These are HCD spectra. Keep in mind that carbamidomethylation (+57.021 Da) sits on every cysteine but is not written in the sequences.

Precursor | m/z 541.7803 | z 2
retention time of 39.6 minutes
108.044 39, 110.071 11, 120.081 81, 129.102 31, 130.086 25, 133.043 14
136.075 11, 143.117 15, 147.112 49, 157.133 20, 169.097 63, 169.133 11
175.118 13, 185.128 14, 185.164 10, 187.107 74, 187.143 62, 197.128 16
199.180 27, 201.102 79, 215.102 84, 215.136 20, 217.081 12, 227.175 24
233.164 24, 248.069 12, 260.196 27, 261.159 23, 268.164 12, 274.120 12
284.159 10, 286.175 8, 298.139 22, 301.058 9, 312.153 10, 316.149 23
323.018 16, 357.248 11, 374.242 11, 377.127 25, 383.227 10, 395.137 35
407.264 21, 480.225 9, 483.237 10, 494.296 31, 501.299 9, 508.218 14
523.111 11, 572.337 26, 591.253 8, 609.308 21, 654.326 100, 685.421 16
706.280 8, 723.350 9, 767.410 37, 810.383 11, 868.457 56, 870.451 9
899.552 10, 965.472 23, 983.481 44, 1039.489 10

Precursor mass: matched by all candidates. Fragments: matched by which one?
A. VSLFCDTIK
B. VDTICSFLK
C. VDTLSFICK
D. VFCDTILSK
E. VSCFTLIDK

Choice B (VDTICSFLK). The number of matched b and y ions is 4 for A, 10 for B, 7 for C, 2 for D and 3 for E.

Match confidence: 99%
Annotation:
  120.081 imm. F
  129.102 y1-H2O
  130.086 y1-NH3
  133.043 imm. C(cam)
  147.112 y1
  187.107 a2
  215.102 b2
  217.081 int. DT
  233.164 int. FL-CO
  248.069 int. CS
  260.196 y2
  261.159 int. FL
  274.120 int. IC
  298.139 b3-H2O
  316.149 b3
  377.127 int. CSF-H2O
  395.137 int. CSF
  407.264 y3
  483.237 y8-H2O++
  494.296 y4
  508.218 int. ICSF
  654.326 y5
  767.410 y6
  868.457 y7
  965.472 y8-H2O
  983.481 y8